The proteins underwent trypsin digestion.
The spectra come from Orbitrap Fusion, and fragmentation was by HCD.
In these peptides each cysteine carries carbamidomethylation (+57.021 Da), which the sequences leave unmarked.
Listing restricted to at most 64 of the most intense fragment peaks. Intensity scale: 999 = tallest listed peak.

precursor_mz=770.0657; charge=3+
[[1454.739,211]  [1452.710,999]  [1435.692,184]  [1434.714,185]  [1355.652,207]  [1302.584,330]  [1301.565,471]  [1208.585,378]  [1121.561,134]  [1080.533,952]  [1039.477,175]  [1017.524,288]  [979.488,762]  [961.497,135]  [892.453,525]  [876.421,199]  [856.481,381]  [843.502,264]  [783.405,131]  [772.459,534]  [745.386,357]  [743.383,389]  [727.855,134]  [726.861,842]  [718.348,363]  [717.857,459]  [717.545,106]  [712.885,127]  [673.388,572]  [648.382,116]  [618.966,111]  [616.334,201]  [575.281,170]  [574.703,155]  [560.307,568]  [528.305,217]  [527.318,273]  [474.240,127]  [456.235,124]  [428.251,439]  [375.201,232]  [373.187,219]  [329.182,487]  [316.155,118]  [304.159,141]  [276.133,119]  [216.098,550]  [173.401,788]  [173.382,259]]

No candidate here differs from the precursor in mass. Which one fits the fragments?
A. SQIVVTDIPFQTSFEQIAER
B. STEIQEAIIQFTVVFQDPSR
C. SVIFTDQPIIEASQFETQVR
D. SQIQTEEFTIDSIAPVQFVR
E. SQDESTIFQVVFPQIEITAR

A, sequence SQIVVTDIPFQTSFEQIAER. Ion matches (b and y): 18 for A, 0 for B, 0 for C, 4 for D and 1 for E.

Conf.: 99%
Ion assignments: y12 (1452.710), y9 (1080.533), y12^2 (726.861), y8 (979.488), b2 (216.098), y7 (892.453), b3 (329.182), y12-H2O^2 (717.857), b4 (428.251), b7 (743.383), b8 (856.481), y10 (1208.585), y12-NH3^2 (718.348), y6 (745.386), b5 (527.318), y3 (375.201), internal PFQ (373.187), y11 (1355.652), y5 (616.334), y12-H2O (1434.714), y12-NH3 (1435.692), y2 (304.159), y13^2 (783.405), internal FQ (276.133)